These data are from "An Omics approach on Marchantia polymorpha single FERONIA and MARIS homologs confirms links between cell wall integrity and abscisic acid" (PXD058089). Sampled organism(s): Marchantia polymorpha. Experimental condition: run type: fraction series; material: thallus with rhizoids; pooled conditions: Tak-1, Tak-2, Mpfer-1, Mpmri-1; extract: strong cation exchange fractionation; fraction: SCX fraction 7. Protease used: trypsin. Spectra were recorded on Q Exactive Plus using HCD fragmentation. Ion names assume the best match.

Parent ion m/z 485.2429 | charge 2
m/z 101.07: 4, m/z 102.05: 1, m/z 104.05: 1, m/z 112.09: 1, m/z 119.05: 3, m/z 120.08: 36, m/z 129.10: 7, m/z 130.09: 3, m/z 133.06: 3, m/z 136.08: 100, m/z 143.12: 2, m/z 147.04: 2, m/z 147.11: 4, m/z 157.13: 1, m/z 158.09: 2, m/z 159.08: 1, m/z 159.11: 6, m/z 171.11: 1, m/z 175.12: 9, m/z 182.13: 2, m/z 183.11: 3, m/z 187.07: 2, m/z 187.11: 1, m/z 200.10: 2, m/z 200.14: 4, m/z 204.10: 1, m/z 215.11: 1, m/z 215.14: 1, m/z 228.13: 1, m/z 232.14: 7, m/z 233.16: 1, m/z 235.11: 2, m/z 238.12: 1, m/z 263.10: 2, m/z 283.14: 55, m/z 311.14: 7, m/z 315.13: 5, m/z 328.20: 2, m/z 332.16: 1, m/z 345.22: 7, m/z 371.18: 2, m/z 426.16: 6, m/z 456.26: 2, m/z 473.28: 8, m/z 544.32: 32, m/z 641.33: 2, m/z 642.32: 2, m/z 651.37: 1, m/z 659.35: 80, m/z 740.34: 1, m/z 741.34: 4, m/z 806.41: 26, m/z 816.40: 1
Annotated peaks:
175.12,y1
232.14,y2
345.22,y3
473.28,y4
544.32,y5
659.35,y6
806.41,y7
311.14,b2
426.16,b3
158.09,y1-NH3
215.11,y2-NH3
328.20,y3-NH3
456.26,y4-NH3
641.33,y6-H2O
642.32,y6-NH3
283.14,a2
143.12,int. IG-CO
159.08,int. DA-CO
171.11,int. IG
187.07,int. DA
200.10,int. AQ
235.11,int. FD-CO
263.10,int. FD
315.13,int. DAQ
101.07,imm Q
112.09,imm R-NH3
120.08,imm F
136.08,imm Y
Ranked matches:
#1 YFDAQIGR, 99%
Bond coverage: 7 of 7 | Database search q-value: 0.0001 | Protein match: Protein kinase domain-containing protein (AXG93_4831s1110, A0A176WAA8) | Location: 128-135 | Taxon: Marchantia polymorpha